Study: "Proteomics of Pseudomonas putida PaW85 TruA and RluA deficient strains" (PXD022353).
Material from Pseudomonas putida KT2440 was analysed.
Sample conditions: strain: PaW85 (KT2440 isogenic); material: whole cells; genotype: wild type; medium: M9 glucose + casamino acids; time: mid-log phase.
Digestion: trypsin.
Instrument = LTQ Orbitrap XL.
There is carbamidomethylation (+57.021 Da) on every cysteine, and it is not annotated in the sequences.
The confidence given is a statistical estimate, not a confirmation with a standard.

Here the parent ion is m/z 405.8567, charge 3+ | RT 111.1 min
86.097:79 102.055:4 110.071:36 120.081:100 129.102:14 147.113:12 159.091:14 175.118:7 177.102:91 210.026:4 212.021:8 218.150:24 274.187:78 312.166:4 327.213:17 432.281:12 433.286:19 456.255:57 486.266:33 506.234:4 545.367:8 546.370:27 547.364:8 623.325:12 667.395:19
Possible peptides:
1. GFDSWHPDVR (99%)
PTMs: none; Formula: C55H74N16O16; Calculated monoisotopic mass: 1214.5469 Da; Error: +1.2 ppm; Bonds covered: 5 of 9; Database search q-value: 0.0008; Protein: oligopeptidase A (prlC, Q88RN3); Position in protein: 385-394
Annotated peaks: 110.07 is imm(H) | 120.08 is imm(F) | 159.09 is imm(W) | 175.12 is y1 | 177.10 is a2 | 274.19 is y2 | 312.17 is y5++ | 486.27 is y4 | 506.23 is y8++ | 623.33 is y5